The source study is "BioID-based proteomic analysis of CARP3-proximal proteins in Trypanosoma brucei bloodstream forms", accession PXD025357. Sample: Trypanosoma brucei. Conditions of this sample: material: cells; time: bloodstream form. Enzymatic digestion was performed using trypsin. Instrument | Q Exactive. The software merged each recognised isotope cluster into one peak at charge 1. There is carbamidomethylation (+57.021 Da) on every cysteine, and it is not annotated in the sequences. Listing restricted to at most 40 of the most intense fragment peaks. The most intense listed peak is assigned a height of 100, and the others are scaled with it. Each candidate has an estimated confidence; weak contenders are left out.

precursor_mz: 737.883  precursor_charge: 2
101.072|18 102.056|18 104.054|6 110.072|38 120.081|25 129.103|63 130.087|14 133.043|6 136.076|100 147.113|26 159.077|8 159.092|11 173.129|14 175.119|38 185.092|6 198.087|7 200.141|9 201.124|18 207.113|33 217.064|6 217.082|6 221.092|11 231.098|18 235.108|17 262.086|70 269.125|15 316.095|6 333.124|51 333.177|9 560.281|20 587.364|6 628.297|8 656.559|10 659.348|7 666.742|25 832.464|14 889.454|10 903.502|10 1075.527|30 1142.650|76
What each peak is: 147.113 [y1] | 832.464 [y8] | 903.502 [y9] | 1142.650 [y12] | 262.086 [b2] | 333.124 [b3] | 129.103 [y1-H2O] | 130.087 [y1-NH3] | 198.087 [b2-CH4SO] | 269.125 [b3-CH4SO] | 316.095 [b3-NH3] | 102.056 [immonium E] | 104.054 [immonium M]
Peptide: M(ox)NAPAAAVVEGSTIK
Chance of being right: 0.90
PTMs: oxidation on M1
Formula: C62H107N17O22S
Monoisotopic mass: 1473.7497 Da
Matched intensity: 43%
Backbone bonds with an ion: 5 of 14
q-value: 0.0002
Source protein: Coatomer subunit beta' (36E18.25, Q586P1)
Species: Trypanosoma brucei
Precursor neutral mass: 1473.751 Da
Residues the ladder does not order: M1-N2, P4-A6, V8-I14